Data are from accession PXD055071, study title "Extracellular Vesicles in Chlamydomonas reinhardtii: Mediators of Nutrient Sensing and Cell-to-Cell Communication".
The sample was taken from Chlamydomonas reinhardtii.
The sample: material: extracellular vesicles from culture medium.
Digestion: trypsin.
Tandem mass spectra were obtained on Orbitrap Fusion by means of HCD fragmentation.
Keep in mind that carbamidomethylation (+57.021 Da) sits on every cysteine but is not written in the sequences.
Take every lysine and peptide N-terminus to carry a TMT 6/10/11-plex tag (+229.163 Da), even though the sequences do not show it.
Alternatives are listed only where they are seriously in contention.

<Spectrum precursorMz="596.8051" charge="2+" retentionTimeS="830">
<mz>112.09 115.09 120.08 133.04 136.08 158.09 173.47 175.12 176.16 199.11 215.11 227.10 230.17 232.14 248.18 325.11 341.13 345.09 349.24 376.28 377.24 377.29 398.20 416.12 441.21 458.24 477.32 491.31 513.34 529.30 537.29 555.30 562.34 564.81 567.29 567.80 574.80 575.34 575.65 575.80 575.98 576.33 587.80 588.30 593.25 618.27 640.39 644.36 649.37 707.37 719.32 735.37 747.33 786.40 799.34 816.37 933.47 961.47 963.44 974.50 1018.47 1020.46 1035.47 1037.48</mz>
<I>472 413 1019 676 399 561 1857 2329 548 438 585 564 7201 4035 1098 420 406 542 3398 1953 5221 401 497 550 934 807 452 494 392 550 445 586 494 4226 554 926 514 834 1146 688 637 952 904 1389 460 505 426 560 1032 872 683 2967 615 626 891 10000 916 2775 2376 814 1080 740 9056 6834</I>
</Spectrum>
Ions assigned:
175.12,y1
232.14,y2
458.24,y4
618.27,y5
816.37,y7
377.24,b1
575.34,b3
735.37,b4
961.47,b6
158.09,y1-NH3
215.11,y2-NH3
441.21,y4-NH3
799.34,y7-NH3
349.24,a1
933.47,a6
587.80,prec-H2O²⁺
199.11,internal PT
227.10,internal PE
112.09,immonium R-NH3
120.08,immonium F
133.04,immonium C(cam)
230.17,whole tag
ID: FPTCPEGR
How sure: high, 99%
Not ruled out: n/a
Modifications: only the fixed ones
Formula: C49[13C]4H82N13[15N]O15S
Monoisotopic mass: 1191.5909 Da
Share of listed intensity explained: 49%
Cleavages seen: 5 of 7
Specificity: one end was not made by the enzyme
Order not shown by the fragments: P2-T3, P5-E6